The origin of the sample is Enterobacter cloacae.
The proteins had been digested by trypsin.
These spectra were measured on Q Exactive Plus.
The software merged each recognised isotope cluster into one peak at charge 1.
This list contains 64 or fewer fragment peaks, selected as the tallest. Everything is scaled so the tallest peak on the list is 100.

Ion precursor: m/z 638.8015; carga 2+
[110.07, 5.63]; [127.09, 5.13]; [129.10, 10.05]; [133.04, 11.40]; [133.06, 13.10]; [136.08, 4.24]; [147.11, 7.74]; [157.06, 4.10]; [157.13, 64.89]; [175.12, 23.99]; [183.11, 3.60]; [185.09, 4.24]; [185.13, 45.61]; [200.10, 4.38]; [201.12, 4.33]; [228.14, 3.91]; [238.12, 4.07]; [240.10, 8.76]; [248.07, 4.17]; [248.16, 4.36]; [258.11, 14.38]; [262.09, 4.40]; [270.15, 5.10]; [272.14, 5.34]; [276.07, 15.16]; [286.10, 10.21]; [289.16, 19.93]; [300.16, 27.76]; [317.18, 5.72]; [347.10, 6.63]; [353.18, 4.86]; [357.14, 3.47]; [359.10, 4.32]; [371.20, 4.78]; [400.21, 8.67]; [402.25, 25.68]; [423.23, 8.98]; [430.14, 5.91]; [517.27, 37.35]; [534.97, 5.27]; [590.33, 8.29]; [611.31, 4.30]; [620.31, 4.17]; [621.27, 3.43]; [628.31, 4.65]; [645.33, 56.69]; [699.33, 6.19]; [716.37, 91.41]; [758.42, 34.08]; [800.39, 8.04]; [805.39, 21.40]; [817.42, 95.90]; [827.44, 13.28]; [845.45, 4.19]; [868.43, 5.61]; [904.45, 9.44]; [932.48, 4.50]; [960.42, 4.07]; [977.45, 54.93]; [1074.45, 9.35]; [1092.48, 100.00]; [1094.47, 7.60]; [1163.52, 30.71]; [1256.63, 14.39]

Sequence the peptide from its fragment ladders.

Given a precursor m/z of 638.8015 and a charge of 2+, the neutral mass equals 1275.588 Da.

y ions read from the C-terminal end; the starting point is water plus a proton (19.018):
y1 175.12: +156.10 = R
y2 289.16: +114.04 = N
y3 402.25: +113.09 = L/I
y4 517.27: +115.02 = D
y5 645.33: +128.06 = Q
y6 716.37: +71.04 = A
y7 817.42: +101.05 = T
y8 977.45: +160.03 = C(+57.02)
y9 1092.48: +115.03 = D
y10 1163.52: +71.04 = A
Step from the final y ion to the whole peptide (MH+): 113.08 = L/I

b ladder as read from the N-terminus, with a proton (1.007) as the base:
b2 185.13: +184.12 = possibly A + L/I (order not shown)
b3 300.16: +115.03 = D

Assigned peptide LADC[Carbamidomethyl]TAQDLNR, theoretical mass 1275.588 Da. The mass differences alone cannot distinguish L from I.

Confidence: very high, 99%
Peak annotations: 133.04 = Imm-C(cam), 157.13 = a2, 175.12 = y1, 185.13 = b2, 200.10 = int(AQ), 228.14 = int(LN), 248.07 = int(DC[Carbamidomethyl]-28), 262.09 = int(C[Carbamidomethyl]T), 272.14 = y2-17, 276.07 = int(DC[Carbamidomethyl]), 289.16 = y2, 300.16 = b3, 347.10 = int(ADC[Carbamidomethyl]), 400.21 = y7-18^2, 402.25 = y3, 517.27 = y4, 628.31 = y5-17, 645.33 = y5, 716.37 = y6, 800.39 = y7-17, 817.42 = y7, 960.42 = y8-17, 977.45 = y8, 1092.48 = y9, 1163.52 = y10